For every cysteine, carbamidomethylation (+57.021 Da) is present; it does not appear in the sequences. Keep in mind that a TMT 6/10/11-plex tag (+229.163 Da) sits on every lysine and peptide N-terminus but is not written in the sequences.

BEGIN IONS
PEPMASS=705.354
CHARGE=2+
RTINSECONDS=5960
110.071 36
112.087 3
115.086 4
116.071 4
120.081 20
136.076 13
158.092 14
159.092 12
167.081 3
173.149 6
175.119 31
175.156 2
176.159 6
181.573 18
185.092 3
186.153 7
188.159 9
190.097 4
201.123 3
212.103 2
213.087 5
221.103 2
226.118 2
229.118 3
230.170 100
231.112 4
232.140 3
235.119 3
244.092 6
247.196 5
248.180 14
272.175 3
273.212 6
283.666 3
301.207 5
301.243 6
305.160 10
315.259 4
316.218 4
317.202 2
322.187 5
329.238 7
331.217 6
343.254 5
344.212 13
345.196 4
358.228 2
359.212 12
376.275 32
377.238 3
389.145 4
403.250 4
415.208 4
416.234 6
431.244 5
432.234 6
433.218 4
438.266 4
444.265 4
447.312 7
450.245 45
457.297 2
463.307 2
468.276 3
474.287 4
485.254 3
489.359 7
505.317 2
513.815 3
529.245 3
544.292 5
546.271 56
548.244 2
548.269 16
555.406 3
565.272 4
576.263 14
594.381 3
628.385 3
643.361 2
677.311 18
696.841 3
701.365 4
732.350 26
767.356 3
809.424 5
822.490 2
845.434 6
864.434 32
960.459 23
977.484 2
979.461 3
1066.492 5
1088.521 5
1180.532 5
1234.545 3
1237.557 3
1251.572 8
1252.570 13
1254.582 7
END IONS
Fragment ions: y1+ +R (175.119) | y2+ +F (322.187) | y3+ +Q (450.245) | y4+ +D (565.272) | y6+ +WI (864.434) | y7+ +D (979.461) | y8+ +S (1066.492) | b1+ +N (344.212) | b2+ +S (431.244) | b3+ +D (546.271) | b4+ +W (732.350) | b5+ +I (845.434) | b6+ +D (960.459) | b7+ +Q (1088.521) | y1-NH3+ (158.092) | y2-NH3+ (305.160) | y3-H2O+ (432.234) | y3-NH3+ (433.218) | y4-NH3+ (548.244) | b3-NH3+ (529.245) | a1+ (316.218) | a2+ (403.250) | prec-NH3++ (696.841) | int SDW (389.145) | R-NH3 immonium (112.087) | F immonium (120.081) | W immonium (159.092) | tag ion (230.170)
Proposed peptide: NSDWIDQFR 99%
Molecular formula: C60[13C]4H93N16[15N]O19; Cleavages seen: 8 of 8; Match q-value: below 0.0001; Taxon: Mus musculus; Measured neutral mass: 1408.693 Da; Order taken from the database: none

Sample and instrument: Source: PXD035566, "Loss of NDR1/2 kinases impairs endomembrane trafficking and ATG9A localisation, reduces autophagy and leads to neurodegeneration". The sample comes from Mus musculus. Recorded for this sample: strain: C57BL/6J background; material: hippocampus; time: postnatal day 20; extract: total proteome (phospho-enrichment flow-through), high-pH reversed-phase fraction; tmt mix: 5 control and 5 Ndr1/2 double knockout hippocampi; fraction: high-pH fraction 4. Proteins were digested with trypsin. The peptide ions were fragmented by HCD; the mass spectrometer was Orbitrap Eclipse.